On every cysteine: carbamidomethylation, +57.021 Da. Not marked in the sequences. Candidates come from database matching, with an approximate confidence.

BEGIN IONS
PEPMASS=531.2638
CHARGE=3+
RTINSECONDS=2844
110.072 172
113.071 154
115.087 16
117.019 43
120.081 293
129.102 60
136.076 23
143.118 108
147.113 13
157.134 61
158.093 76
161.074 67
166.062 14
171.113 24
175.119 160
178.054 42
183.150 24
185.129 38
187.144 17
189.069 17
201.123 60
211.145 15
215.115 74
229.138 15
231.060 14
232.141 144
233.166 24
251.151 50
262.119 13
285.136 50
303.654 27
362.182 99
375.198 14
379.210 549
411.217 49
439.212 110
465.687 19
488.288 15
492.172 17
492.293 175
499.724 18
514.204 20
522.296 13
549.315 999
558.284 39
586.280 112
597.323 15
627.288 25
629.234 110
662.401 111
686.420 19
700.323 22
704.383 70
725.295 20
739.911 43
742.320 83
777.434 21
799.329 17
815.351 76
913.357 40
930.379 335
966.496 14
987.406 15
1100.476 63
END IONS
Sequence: GMIHFNDDLGLFGR
Confidence in the match: 0.99
Explained intensity: 78%; Bonds covered: 11 of 13; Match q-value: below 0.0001; Measured neutral mass: 1590.770 Da
Fragment annotation: 110.07 = Imm-H | 120.08 = Imm-F | 143.12 = internal LG-CO | 158.09 = y1-NH3 | 161.07 = a2 | 171.11 = internal LG | 175.12 = y1 | 189.07 = b2 | 215.12 = y2-NH3 | 231.06 = internal DD | 232.14 = y2 | 251.15 = internal IH | 262.12 = internal FN | 285.14 = internal HF | 362.18 = y3-NH3 | 379.21 = y3 | 411.22 = a4 | 439.21 = b4 | 465.69 = b8(2+) | 492.17 = internal FNDD | 492.29 = y4 | 514.20 = internal HFND | 549.32 = y5 | 558.28 = a5 | 586.28 = b5 | 662.40 = y6 | 700.32 = b6 | 777.43 = y7 | 815.35 = b7 | 913.36 = b8-NH3 | 930.38 = b8 | 1100.48 = b10

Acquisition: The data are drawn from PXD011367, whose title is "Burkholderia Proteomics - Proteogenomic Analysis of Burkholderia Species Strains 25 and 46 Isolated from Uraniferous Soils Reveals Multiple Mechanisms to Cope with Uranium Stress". This sample is of Burkholderia sp. H5.7(2011) origin. Sample details: strain: SRS-46; genome: SAMN08567954; material: cells; treatment: uranyl nitrate; dose: 1000 µM uranium; time: 1 day; medium: 4 M medium with 0.04% yeast extract. Protease used: trypsin. MS/MS acquired on Q Exactive.